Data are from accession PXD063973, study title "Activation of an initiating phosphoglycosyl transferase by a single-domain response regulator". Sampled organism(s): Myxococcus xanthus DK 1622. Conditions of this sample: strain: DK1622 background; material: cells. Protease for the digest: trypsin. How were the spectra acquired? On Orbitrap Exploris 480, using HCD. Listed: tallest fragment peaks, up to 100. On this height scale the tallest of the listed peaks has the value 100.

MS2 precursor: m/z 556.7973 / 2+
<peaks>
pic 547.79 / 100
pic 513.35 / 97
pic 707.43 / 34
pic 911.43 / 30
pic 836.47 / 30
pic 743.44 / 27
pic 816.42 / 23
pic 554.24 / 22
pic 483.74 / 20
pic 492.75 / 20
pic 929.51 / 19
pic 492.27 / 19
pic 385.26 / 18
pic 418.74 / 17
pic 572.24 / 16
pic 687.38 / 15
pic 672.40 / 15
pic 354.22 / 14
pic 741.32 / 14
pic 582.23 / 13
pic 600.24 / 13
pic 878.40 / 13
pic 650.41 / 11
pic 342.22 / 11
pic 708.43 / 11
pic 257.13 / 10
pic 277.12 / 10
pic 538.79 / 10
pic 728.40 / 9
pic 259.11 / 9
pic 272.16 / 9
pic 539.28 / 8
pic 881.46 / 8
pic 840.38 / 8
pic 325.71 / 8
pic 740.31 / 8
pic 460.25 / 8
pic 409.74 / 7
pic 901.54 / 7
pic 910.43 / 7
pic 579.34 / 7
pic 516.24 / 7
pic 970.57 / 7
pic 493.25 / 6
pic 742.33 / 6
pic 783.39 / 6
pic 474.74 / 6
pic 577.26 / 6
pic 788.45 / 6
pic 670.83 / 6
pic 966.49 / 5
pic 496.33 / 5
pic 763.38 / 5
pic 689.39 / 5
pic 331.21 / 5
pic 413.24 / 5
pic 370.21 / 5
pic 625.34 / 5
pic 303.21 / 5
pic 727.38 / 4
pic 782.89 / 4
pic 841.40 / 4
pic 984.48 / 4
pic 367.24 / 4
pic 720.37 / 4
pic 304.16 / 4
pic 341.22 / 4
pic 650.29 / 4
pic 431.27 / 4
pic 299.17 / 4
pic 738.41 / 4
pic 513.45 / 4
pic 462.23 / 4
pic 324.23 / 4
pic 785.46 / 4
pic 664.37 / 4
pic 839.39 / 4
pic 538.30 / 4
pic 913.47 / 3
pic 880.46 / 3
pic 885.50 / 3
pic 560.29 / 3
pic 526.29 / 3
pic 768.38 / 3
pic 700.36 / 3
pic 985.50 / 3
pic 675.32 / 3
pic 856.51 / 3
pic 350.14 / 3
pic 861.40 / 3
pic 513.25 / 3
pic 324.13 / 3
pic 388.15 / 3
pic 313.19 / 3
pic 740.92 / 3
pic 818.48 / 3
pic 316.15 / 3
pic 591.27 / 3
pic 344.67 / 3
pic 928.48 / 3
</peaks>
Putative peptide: EFEGHPLRK
Confidence in the match: firm
Alternative assignments: none found
Mods: none
Formula: C50H77N15O14
Calculated monoisotopic mass: 1111.5774 Da
Error: +2.3 ppm
Bonds covered: 7 of 8
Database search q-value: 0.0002
Protein's organism: Myxococcus xanthus
Specificity: one end was not made by the enzyme
Stretches of unproven order: P6-L7
What each peak is: 259.11 b2-H2O, 277.12 b2, 303.21 y2, 324.13 int. EGH, 325.71 y5^2+, 354.22 y6^2+, 367.24 int. PLR, 388.15 b3-H2O, 409.74 y7-H2O^2+, 418.74 y7^2+, 474.74 b8-H2O^2+, 483.74 b8^2+, 492.27 y8^2+, 496.33 y4-NH3, 513.35 y4, 547.79 prec-H2O^2+, 582.23 b5-H2O, 600.24 b5, 650.41 y5, 707.43 y6, 818.48 y7-H2O, 836.47 y7, 966.49 b8